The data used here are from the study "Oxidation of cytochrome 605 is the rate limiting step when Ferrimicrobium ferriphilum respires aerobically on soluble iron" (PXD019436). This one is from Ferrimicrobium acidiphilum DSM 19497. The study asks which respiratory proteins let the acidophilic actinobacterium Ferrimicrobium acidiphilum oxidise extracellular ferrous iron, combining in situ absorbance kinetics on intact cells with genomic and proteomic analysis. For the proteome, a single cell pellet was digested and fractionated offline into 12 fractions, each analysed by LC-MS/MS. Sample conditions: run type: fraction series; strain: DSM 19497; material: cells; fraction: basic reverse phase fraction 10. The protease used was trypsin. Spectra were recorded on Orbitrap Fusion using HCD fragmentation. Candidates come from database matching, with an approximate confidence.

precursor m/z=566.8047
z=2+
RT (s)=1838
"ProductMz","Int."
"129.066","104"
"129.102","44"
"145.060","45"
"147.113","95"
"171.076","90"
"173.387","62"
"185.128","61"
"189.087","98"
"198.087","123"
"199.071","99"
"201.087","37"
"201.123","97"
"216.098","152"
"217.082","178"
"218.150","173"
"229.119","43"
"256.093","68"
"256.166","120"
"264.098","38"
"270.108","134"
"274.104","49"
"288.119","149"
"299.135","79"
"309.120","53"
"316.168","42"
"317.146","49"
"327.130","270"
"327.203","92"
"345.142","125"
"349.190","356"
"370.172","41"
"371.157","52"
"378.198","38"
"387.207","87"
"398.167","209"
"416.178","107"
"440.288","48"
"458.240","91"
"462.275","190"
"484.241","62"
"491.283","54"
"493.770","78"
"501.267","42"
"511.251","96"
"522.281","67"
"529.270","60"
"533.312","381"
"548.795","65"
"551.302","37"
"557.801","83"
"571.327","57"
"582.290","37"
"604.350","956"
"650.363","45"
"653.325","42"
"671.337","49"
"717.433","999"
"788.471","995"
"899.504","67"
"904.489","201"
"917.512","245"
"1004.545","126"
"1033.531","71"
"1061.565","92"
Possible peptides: {"AGSEALAAIMAK": 0.99}
Modified residues: none | Elemental formula: C48H85N13O16S | Error: -0.8 ppm | Explained intensity: 85% | Bond coverage: 11 of 11 | Protein: Gluconate 5-dehydrogenase (gno, A0A0D8FTQ0) | Location: 161-172 | Species: Ferrimicrobium acidiphilum | Residues whose order the peaks leave open: none
Marked peaks: y1 (147.113), y2 (218.150), y3 (349.190), y4 (462.275), y5 (533.312), y6 (604.350), y7 (717.433), y8 (788.471), y9 (917.512), y10 (1004.545), y11 (1061.565), b2 (129.066), b3 (216.098), b4 (345.142), b5 (416.178), b8 (671.337), y1-18 (129.102), y2-17 (201.123), y9-18 (899.504), y10-18^2 (493.770), y11-18^2 (522.281), b3-18 (198.087), b4-18 (327.130), b5-18 (398.167), b6-18 (511.251), b7-18 (582.290), b8-18 (653.325), a4 (317.146), precursor-18^2 (557.801), GS internal (145.060), AL internal (185.128), SE-28 internal (189.087), SE-18 internal (199.071), EA internal (201.087), SE internal (217.082), GSE-18 internal (256.093), ALA internal (256.166), SEA-18 internal (270.108), GSE internal (274.104), SEA internal (288.119), AIM internal (316.168), ALAA internal (327.203), AAIM internal (387.207)